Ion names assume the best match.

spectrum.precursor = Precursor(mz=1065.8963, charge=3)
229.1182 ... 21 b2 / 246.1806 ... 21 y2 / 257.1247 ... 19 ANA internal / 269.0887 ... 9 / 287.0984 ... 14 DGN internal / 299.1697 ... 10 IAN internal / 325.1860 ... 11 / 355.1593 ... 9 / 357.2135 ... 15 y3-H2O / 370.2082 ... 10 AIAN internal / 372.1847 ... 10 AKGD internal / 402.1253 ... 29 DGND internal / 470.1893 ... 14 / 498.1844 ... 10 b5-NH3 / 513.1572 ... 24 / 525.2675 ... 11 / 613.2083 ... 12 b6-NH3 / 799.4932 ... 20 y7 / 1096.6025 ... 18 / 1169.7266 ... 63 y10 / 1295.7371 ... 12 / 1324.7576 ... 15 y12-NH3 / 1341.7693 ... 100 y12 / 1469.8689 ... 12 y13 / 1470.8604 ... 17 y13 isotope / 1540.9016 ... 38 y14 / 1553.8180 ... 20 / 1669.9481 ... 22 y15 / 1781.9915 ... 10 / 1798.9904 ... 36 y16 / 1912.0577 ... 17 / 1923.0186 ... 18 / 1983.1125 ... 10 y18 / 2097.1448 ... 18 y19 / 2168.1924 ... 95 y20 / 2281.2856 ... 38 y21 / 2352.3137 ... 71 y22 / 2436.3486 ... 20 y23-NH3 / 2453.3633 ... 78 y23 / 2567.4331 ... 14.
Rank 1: VEDGNDLTAIANAIEEAKGDLTRPTLIEVK
Match confidence: 99%
PTMs: none
Formula: C137H231N37O50
Theoretical neutral mass: 3194.6671 Da
Precursor mass error: +0.0 ppm
Explained intensity: 81%
Backbone bonds with an ion: 15 of 29
Protein: Transketolase (tkt, A0A0B6ALW7)
Residues: 217-246
Measured neutral mass: 3194.667 Da
Order not shown by the fragments: V1-E2, D3-L7, A13-I14, G19-D20, L21-R23, P24-E28, V29-K30

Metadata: Sample species: Priestia megaterium NBRC 15308 = ATCC 14581. Conditions of this sample: strain: NBRC 15308 (ATCC 14581). Proteins were proteolysed with trypsin. What were the spectra measured on? Q Exactive.